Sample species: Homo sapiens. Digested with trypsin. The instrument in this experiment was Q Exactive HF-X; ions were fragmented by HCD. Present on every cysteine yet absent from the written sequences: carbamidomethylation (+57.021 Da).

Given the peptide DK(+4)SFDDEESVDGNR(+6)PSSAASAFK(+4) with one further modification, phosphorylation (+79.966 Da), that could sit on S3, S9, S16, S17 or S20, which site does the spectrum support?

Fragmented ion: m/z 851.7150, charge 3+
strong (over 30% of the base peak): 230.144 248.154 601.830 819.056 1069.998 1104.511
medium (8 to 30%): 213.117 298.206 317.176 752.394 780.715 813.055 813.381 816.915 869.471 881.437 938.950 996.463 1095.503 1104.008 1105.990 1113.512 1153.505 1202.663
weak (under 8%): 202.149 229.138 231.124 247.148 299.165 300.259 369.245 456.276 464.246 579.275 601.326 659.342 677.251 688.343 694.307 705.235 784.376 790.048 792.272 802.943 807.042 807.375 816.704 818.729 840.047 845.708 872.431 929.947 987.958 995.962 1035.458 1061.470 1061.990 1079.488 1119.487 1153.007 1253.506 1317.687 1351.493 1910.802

Site = S3; peptide = DK(+4)S(ph)FDDEESVDGNR(+6)PSSAASAFK(+4). The site that agrees with y18(2+) at 938.950, y19(2+) at 996.463 and y20(2+) at 1069.998 is S3 and not S9. The assignment to S3 agrees with y12(2+) at 601.830, y18(2+) at 938.950 and y20(2+) at 1069.998, while the assignment to S16 does not. What is seen for y12(2+) at 601.830, y18(2+) at 938.950 and y20(2+) at 1069.998 fits S3 and does not fit S17.

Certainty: 0.99
What each peak is: 230.144: b2-H2O; 231.124: b2-NH3; 248.154: b2; 298.206: y2; 317.176: b3-H3PO4; 369.245: y3; 456.276: y4; 464.246: b4-H3PO4; 579.275: b5-H3PO4; 601.830: y12(2+); 659.342: y13(2+); 677.251: b5; 752.394: y15(2+); 792.272: b6; 816.915: y16(2+); 819.056: parent-H3PO4(3+); 845.708: parent-H2O(3+); 869.471: y9; 872.431: y17-H2O(2+); 881.437: y17(2+); 929.947: y18-H2O(2+); 938.950: y18(2+); 987.958: y19-NH3(2+); 996.463: y19(2+); 1069.998: y20(2+); 1079.488: b21-H3PO4(2+); 1104.511: y21-H3PO4(2+); 1153.007: b22-H3PO4(2+); 1153.505: y21(2+); 1202.663: y12; 1253.506: b11-H3PO4; 1317.687: y13; 1351.493: b11